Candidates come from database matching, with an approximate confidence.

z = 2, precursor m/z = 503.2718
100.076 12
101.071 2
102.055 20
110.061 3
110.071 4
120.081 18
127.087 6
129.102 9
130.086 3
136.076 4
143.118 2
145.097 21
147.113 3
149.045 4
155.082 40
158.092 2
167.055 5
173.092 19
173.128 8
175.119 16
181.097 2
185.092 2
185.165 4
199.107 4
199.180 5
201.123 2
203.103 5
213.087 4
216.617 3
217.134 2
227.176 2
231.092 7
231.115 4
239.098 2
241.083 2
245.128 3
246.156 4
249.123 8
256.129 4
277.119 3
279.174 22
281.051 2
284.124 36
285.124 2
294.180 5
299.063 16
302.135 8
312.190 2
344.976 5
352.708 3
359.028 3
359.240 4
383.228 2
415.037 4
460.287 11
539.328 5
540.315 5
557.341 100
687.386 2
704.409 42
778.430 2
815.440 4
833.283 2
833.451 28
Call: ATEFPTLAR (99%)
Modified residues: none | Source protein: Tr-type G domain-containing protein (H312_02492, A0A059EYL3) | Measured neutral mass: 1004.529 Da | Residues the ladder does not order: A1-T2
Ion assignments:
imm(E): 102.055
imm(F): 120.081
a(2): 145.097
b(2)-H2O: 155.082
y(1)-NH3: 158.092
b(2): 173.092
y(1): 175.119
int(PT-H2O): 181.097
int(PT): 199.107
int(FP-CO): 217.134
int(FP): 245.128
y(2): 246.156
int(EF-CO): 249.123
int(EF): 277.119
y(5)++: 279.174
b(3)-H2O: 284.124
int(PTL-H2O): 294.180
b(3): 302.135
int(PTL): 312.190
y(6)++: 352.708
y(3): 359.240
int(PTLA): 383.228
y(4): 460.287
y(5)-H2O: 539.328
y(5)-NH3: 540.315
y(5): 557.341
y(6)-NH3: 687.386
y(6): 704.409
y(7)-H2O: 815.440
y(7): 833.451

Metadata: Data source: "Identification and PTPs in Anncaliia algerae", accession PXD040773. Organism(s): Anncaliia algerae. Conditions of this sample: material: purified polar tubes from germinated spores; extract: total extract: 2.5% SDS with 100 mM DTT. Cleavage enzyme: trypsin. How were the spectra acquired? On Q Exactive HF, using HCD.